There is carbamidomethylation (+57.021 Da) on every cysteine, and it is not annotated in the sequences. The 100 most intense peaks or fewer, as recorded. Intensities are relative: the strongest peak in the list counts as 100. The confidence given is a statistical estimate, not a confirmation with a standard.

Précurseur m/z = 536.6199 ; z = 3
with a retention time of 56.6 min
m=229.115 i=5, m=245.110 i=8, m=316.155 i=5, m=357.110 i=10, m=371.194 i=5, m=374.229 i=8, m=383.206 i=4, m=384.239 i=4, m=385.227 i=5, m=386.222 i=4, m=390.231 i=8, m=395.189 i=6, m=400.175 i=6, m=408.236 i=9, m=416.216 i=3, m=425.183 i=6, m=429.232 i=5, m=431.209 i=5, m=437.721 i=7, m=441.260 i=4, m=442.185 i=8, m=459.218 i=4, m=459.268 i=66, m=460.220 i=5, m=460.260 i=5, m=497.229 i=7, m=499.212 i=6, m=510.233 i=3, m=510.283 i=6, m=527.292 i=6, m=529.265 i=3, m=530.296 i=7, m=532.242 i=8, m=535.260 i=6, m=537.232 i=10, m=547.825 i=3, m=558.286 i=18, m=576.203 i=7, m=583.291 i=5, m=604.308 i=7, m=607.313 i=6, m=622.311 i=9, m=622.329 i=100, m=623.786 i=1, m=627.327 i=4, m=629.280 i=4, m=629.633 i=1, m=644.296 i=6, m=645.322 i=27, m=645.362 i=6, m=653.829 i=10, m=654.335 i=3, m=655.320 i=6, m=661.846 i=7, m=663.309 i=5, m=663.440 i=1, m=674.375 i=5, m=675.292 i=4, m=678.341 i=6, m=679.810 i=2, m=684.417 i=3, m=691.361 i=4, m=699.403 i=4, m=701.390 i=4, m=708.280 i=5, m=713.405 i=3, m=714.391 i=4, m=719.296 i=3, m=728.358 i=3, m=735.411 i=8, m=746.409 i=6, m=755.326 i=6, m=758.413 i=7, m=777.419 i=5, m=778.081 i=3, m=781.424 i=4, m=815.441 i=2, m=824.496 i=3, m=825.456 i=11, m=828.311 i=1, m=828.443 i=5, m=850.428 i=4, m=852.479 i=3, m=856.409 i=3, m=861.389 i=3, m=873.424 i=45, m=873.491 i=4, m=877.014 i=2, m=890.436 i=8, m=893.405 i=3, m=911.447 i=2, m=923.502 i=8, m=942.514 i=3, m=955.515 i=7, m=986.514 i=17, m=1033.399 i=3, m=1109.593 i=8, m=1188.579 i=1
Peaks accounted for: 459.268 is y4; 622.329 is y5; 735.411 is y6; 850.428 is y7; 459.218 is b4; 558.286 is b5; 645.322 is b6; 758.413 is b7; 873.424 is b8; 986.514 is b9; 385.227 is y3-17; 442.185 is b4-17; 371.194 is b7-17^2+; 856.409 is b8-17; 1188.579 is b11-18; 429.232 is internal SLDI
Top hit: KTDNVSLDIYGLNR
Est. probability: 0.99
Modifications: none; Molecular formula: C69H114N20O24; Matched intensity: 44%; Neutral mass: 1606.838 Da; Order not fixed by the main ion series: K1-N4, G11-R14

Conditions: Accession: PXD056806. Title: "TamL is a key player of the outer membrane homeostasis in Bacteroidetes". The specimen is from Flavobacterium johnsoniae. Conditions of this sample: medium: CYE medium. Peptides were produced with trypsin as the protease. The instrument was timsTOF Pro.